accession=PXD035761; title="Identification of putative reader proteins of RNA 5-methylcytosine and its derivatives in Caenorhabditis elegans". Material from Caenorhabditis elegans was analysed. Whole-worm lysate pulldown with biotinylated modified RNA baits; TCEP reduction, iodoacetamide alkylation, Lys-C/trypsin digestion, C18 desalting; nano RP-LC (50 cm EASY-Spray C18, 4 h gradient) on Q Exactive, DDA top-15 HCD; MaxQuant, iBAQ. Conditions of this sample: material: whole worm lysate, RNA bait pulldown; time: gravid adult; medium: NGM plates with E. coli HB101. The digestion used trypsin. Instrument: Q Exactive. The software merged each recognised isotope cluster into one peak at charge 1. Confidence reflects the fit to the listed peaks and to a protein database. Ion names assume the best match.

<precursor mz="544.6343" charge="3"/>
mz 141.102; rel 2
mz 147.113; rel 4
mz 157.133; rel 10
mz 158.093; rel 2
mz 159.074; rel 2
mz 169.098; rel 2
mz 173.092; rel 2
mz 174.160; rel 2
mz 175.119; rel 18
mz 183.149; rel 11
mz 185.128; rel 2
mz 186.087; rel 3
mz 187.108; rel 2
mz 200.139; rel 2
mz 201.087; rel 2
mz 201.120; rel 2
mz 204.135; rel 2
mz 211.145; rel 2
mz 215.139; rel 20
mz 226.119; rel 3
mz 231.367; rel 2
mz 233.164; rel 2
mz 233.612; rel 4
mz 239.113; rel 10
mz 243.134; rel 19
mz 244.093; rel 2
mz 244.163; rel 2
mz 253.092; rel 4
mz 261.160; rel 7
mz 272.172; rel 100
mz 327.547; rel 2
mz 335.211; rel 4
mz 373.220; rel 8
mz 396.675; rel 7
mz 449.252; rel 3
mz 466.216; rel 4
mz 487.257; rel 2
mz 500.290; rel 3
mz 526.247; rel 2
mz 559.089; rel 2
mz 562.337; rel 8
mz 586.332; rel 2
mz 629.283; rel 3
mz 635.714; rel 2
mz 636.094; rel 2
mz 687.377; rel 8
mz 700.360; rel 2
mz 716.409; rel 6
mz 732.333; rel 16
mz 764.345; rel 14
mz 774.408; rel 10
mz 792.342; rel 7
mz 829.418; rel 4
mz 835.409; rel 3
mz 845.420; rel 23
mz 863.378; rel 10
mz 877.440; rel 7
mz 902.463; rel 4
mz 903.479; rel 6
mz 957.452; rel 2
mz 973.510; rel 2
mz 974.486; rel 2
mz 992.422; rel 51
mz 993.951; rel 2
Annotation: 175.119 [y1], 373.220 [y3], 586.332 [y5], 687.377 [y6], 774.408 [y7], 902.463 [y9], 973.510 [y10], 487.257 [y10++], 239.113 [b2], 449.252 [b4], 562.337 [b5], 158.093 [y1-NH3]
Call: HTPILPAGASTNVPTR (confidence 0.98)
Mods: none; Chemical formula: C71H118N22O22; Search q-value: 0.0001; Protein: Nucleic acid-binding, OB-fold protein (CELE_D1007.8, Q9TXQ8); Observed mass: 1630.881 Da